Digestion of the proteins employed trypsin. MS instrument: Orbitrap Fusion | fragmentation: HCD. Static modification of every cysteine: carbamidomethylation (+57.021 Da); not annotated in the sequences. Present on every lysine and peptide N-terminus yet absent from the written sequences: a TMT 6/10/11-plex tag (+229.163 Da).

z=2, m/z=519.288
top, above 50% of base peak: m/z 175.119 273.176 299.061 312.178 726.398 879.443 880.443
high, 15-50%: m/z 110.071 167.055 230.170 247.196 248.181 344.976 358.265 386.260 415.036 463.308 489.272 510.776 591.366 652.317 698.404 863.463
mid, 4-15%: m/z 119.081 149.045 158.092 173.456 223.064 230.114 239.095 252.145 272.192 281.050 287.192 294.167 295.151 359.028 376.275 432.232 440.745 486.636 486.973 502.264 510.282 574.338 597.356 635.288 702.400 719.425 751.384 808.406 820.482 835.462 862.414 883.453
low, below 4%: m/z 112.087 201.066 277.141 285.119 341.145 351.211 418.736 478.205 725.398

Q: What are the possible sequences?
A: GVPNEHR
Reliability: 0.95
Other candidates: -

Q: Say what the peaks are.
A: 110.071 = immonium H, 112.087 = immonium R-NH3, 158.092 = y1-NH3, 175.119 = y1, 230.170 = cleaved tag, 287.192 = b1, 294.167 = y2-H2O, 295.151 = y2-NH3, 312.178 = y2, 341.145 = int PNE, 358.265 = a2, 386.260 = b2, 432.232 = b6++, 478.205 = int PNEH, 510.282 = p-H2O++, 510.776 = p-NH3++, 597.356 = b4, 635.288 = y5-NH3, 652.317 = y5, 698.404 = a5, 726.398 = b5, 751.384 = y6, 835.462 = a6, 863.463 = b6

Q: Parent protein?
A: Specifically androgen-regulated gene protein (SARG, Q9BW04), residues 583 to 589.

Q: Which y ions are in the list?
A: y1, y2, y5 and y6.

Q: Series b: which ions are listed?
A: b1, b2, b4, b5 and b6.